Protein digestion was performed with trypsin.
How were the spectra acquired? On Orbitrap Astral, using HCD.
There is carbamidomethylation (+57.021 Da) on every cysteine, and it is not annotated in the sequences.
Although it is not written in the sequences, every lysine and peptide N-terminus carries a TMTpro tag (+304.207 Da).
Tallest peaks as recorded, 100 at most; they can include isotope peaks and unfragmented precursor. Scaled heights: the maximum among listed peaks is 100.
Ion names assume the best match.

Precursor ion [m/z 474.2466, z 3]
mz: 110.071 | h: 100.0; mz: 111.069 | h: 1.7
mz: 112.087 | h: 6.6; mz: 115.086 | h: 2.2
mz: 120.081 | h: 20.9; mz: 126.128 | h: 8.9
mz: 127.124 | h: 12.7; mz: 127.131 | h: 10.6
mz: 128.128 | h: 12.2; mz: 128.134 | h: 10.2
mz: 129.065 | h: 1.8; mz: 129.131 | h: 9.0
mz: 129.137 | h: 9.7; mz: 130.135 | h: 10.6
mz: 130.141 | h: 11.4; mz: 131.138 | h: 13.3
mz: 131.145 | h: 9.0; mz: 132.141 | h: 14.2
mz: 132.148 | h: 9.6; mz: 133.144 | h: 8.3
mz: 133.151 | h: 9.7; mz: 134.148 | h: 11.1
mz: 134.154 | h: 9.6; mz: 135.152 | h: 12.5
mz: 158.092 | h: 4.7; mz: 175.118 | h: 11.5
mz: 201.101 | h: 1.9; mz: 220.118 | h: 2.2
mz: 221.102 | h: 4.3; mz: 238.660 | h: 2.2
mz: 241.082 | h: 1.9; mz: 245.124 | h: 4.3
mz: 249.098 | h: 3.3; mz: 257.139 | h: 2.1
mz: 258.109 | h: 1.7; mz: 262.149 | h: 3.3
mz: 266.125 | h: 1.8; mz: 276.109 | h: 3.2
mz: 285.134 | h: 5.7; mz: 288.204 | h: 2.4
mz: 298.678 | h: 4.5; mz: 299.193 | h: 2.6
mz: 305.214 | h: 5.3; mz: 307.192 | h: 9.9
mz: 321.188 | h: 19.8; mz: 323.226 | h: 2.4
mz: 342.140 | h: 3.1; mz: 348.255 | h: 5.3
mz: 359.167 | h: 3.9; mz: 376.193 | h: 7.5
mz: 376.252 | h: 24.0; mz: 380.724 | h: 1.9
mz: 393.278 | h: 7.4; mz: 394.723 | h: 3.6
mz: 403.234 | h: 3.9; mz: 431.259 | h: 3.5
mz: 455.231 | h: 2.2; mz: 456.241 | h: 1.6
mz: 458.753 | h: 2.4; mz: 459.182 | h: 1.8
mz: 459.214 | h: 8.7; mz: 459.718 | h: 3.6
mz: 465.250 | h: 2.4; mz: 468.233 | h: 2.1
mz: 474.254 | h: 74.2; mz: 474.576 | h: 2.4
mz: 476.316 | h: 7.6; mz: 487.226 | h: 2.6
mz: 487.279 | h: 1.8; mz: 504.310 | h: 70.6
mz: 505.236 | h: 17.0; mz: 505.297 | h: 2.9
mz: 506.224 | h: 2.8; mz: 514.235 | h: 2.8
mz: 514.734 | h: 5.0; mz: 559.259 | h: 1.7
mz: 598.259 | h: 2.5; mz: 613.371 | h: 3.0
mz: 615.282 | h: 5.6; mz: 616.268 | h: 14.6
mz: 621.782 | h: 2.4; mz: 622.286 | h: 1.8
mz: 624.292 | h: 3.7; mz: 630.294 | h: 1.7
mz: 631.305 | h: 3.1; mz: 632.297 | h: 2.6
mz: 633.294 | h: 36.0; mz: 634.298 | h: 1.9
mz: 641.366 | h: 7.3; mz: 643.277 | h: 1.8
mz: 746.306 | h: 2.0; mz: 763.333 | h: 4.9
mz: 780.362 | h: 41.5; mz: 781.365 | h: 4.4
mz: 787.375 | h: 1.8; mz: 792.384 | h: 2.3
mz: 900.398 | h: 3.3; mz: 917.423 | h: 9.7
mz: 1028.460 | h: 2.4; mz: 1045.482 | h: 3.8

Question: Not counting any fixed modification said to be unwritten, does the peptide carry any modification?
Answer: No, nothing to report.

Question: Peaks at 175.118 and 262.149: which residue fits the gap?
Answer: Spacing 87.031 -> serine (S), residue mass 87.032.

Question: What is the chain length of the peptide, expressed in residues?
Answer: Number of residues: 9.

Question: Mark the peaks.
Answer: 110.071 [imm H], 504.310 [b2], 780.362 [y6], 633.294 [y5], 376.252 [b1], 120.081 [imm F], 321.188 [b3++], 505.236 [y4], 616.268 [y5-NH3], 132.141 [reporter], 131.138 [reporter], 127.124 [reporter], 135.152 [reporter], 128.128 [reporter], 175.118 [y1], 130.141 [reporter], 134.148 [reporter], 130.135 [reporter], 127.131 [reporter], 128.134 [reporter], 133.151 [reporter], 917.423 [y7], 129.137 [reporter], 132.148 [reporter], 134.154 [reporter], 131.145 [reporter], 129.131 [reporter], 126.128 [reporter], 459.214 [y7++], 133.144 [reporter], 476.316 [a2], 376.193 [y3], 641.366 [b3], 112.087 [imm R-NH3], 285.134 [int. HF], 615.282 [y5-H2O], 305.214 [intact tag], 348.255 [a1], 514.734 [y8-NH3++], 763.333 [y6-NH3], 158.092 [y1-NH3], 781.365 [y6 iso1], 245.124 [y2-NH3], 359.167 [y3-NH3], 1045.482 [y8], 459.718 [y7++ iso1], 394.723 [b4++], 900.398 [y7-NH3], 262.149 [y2], 613.371 [a3], 514.235 [y8-H2O++], 487.226 [y4-H2O], 1028.460 [y8-NH3], 458.753 [b5++], 257.139 [int. HF-CO], 634.298 [y5 iso1], 487.279 [b2-NH3], 459.182 [int. QENS], 266.125 [int. QH], 258.109 [int. QE]

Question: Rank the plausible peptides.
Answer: AQHFQENSR
Match confidence: secure

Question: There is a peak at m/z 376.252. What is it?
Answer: Ion b1 is the peak at m/z 376.252: the first residue (A), charge 1+.

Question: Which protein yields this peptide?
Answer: Propionyl-CoA carboxylase alpha chain, mitochondrial (PCCA, P05165), residues 540 to 548.